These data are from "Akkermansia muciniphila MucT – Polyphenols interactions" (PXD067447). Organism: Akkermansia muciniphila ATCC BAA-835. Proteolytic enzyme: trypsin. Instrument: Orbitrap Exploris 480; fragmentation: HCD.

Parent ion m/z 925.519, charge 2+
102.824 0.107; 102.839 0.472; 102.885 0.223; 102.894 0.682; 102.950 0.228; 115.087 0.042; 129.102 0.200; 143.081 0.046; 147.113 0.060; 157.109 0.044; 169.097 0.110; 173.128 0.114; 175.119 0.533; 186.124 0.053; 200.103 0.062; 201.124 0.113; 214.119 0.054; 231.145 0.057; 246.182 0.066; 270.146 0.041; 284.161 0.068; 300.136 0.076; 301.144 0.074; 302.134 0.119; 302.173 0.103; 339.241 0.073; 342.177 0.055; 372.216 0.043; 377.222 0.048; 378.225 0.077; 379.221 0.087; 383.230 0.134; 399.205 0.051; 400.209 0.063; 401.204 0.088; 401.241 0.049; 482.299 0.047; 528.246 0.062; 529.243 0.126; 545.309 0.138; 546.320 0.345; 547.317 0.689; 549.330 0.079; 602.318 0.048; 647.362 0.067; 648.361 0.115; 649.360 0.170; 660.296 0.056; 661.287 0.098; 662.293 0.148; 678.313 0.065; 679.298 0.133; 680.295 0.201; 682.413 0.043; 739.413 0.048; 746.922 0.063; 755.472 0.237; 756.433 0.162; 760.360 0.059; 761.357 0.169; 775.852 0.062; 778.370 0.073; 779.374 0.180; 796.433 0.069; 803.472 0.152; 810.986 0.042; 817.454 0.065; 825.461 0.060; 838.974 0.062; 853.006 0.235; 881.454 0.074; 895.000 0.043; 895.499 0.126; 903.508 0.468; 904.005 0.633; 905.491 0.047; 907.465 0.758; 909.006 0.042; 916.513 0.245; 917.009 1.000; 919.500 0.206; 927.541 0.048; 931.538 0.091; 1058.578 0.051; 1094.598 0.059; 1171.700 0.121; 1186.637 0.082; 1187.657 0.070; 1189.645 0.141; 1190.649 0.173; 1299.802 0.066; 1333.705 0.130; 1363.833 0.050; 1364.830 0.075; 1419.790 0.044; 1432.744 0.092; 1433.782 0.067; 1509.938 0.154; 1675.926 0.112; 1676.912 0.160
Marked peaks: 175.12 y1 | 756.43 y7 | 919.50 y8 | 825.46 y14^2+ | 201.12 b2 | 302.17 b3 | 401.24 b4 | 931.54 b8 | 1094.60 b9 | 1675.93 b15 | 157.11 y1-H2O | 739.41 y7-NH3 | 1058.58 y9-NH3 | 1186.64 y10-NH3 | 1333.71 y11-NH3 | 284.16 b3-H2O | 383.23 b4-H2O | 482.30 b5-H2O | 173.13 a2 | 916.51 p-H2O^2+ | 917.01 p-NH3^2+
Candidates, best first:
1. TVTVVFQRYPAGVKER (90%)
Calculated mass: 1849.0210 Da; Intensity explained: 24%; Bonds covered: 6 of 15; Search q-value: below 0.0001; Observed mass: 1849.023 Da